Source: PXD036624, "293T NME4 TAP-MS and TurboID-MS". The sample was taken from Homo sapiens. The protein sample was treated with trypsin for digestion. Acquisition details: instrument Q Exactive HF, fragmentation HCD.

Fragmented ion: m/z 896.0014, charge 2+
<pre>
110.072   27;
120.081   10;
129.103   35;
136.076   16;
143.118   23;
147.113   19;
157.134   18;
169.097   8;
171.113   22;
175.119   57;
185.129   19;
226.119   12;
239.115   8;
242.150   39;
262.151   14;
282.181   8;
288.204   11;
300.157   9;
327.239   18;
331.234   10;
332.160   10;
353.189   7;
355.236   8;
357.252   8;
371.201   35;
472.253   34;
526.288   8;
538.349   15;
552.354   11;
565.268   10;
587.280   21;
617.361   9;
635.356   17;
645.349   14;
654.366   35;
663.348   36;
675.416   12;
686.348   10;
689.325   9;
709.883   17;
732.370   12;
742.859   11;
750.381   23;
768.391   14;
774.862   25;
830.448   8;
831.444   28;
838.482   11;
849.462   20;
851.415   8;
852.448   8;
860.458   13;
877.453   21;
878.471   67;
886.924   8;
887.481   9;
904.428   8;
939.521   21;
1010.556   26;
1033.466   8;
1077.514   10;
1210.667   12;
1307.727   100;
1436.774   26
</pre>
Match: AIGIEPSLATYHHIIR [very strong]
From protein: Small ribosomal subunit protein mS39 (PTCD3, Q96EY7)
Protein's organism: Homo sapiens
Measured neutral mass: 1789.988 Da
Fragment annotation: 110.072 (imm H); 136.076 (imm Y); 143.118 (int. IG-CO); 157.134 (a2); 171.113 (int. IG); 175.119 (y1); 185.129 (b2); 242.150 (b3); 288.204 (y2); 300.157 (int. GIE); 327.239 (a4); 355.236 (b4); 538.349 (y4); 654.366 (y11²⁺); 675.416 (y5); 709.883 (y12-H2O²⁺); 838.482 (y6); 887.481 (prec-NH3²⁺); 939.521 (y7); 1010.556 (y8); 1210.667 (y10); 1307.727 (y11); 1436.774 (y12)